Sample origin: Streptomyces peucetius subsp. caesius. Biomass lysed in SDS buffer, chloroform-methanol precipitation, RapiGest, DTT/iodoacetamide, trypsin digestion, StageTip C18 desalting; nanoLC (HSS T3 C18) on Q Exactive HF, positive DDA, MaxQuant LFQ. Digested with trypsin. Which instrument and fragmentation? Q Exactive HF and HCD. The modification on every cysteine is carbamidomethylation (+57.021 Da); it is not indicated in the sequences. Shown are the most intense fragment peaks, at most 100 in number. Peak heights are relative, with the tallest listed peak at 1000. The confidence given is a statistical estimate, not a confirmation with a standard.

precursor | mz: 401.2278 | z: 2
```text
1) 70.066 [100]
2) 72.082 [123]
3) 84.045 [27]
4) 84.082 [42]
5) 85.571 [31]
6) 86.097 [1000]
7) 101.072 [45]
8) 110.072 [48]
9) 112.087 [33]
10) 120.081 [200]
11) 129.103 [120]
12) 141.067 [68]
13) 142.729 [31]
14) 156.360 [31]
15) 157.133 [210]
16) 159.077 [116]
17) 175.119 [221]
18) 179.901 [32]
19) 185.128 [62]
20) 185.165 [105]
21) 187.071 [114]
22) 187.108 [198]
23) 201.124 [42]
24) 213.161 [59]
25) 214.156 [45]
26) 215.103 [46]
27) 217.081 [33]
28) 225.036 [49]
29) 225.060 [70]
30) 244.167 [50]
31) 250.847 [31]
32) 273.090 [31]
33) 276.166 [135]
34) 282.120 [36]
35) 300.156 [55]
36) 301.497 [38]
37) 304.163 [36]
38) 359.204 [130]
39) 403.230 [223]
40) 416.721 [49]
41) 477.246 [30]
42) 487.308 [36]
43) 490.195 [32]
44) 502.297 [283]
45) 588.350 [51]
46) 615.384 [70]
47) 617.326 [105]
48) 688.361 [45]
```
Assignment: LADVVER [probable, 90%] / GEIVVER [outside chance, 10%]
PTMs: none; Precursor mass error: +2.3 ppm; Backbone bonds with an ion: 6 of 6; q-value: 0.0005; Observed mass: 800.441 Da
Ions assigned (top candidate): 72.082 (Imm-V); 84.045 (Imm-E-H2O); 86.097 (Imm-L/I); 112.087 (Imm-R-NH3); 157.133 (a2); 159.077 (AD-CO internal); 175.119 (y1); 185.128 (b2); 187.071 (AD internal); 187.108 (DV-CO internal); 215.103 (DV internal); 300.156 (b3); 304.163 (y2); 403.230 (y3); 502.297 (y4); 617.326 (y5); 688.361 (y6)